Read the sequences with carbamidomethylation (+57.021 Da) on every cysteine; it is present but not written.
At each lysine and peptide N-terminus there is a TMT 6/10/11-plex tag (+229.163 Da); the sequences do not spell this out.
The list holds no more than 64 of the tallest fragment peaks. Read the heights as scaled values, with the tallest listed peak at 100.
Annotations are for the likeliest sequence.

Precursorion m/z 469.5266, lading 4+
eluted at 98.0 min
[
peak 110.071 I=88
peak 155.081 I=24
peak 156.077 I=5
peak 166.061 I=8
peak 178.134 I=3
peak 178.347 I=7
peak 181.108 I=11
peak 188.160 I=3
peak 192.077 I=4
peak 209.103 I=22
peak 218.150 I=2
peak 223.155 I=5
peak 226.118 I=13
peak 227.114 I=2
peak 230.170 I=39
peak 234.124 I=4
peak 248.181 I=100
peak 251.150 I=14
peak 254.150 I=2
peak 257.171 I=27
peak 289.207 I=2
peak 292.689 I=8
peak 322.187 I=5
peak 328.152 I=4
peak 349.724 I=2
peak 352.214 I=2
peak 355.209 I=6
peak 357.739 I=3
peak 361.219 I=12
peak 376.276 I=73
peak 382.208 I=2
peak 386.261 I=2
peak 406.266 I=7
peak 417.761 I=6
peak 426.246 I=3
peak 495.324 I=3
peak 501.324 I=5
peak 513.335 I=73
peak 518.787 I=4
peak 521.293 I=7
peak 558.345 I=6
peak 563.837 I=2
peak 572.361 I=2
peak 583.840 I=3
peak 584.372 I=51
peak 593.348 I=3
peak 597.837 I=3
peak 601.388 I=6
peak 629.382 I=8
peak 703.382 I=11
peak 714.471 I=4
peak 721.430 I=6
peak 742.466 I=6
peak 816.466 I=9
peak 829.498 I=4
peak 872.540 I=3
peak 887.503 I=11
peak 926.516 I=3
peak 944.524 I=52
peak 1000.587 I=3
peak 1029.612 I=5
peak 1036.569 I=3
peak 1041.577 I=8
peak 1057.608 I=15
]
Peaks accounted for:
mz,ion
110.071,imm H
181.108,int HA-28
209.103,int HA
223.155,int LH-28
230.170,whole tag
251.150,int LH
257.171,y2(2+)
292.689,y3(2+)
322.187,int LHA
361.219,y4(2+)
376.276,y1
417.761,y5(2+)
495.324,y2-18
513.335,y2
518.787,y7(2+)
584.372,y3
721.430,y4
1036.569,y7
1041.577,b9
Leading candidate: PGALSALSDLHAHK
Estimated probability: 0.85
Competing matches: other - 0.15
Mods: only the fixed ones
Matched intensity: 55%
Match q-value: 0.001
Neutral mass: 1874.077 Da
Order taken from the database: P1-L7, S8-D9

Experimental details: Species listed for the study: Homo sapiens and Mus musculus. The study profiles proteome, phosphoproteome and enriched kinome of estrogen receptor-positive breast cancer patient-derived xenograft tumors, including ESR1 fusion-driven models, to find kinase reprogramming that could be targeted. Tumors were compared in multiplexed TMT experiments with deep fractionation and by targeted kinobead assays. Experimental condition: material: patient-derived xenograft tumor; clinical group: ER-positive breast cancer; fraction: 04. Digested with trypsin. Mass spectrometer LTQ Orbitrap, fragmentation HCD.